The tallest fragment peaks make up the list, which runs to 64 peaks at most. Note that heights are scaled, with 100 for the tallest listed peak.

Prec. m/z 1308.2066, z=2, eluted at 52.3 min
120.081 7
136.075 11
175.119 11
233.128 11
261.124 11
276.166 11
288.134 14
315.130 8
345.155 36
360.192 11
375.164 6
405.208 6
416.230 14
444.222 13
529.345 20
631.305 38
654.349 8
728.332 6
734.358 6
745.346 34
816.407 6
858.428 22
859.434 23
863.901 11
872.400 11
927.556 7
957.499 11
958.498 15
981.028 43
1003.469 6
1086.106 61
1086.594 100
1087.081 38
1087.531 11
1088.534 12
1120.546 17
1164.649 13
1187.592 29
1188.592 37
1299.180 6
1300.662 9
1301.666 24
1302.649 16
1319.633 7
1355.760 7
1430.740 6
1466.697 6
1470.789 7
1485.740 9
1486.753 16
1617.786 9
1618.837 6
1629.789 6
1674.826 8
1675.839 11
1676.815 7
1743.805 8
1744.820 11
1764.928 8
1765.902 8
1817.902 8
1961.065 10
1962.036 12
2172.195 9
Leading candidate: TWGVPLPVFFDENGKAVLDAALVR picked at isotope +1 (confidence 0.85) / another sequence or form (confidence 0.15)
Modifications: none
Molecular formula: C123H188N30O33
Share of listed intensity explained: 27%
Bond coverage: 10 of 23
Observed mass: 2614.399 Da (M+1 peak)
Residues whose order the peaks leave open: T1-W2, P5-L6, P7-V8, E12-K15, A16-D19, A20-V23
Peak annotations: y1 at 175.119 | y5 at 529.345 | y9 at 927.556 | y13 at 1355.760 | y14 at 1470.789 | y16 at 1764.928 | y18 at 1961.065 | y18²⁺ at 981.028 | y20²⁺ at 1086.106 | b2 at 288.134 | b3 at 345.155 | b4 at 444.222 | a4 at 416.230 | precursor-NH3²⁺ at 1299.180 | F immonium at 120.081

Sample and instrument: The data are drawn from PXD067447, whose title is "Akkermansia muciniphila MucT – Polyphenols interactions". Sample from Akkermansia muciniphila ATCC BAA-835. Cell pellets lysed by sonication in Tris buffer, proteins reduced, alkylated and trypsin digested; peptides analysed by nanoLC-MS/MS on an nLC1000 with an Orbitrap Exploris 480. The sample was digested using trypsin. MS instrument: Orbitrap Exploris 480 | fragmentation: HCD.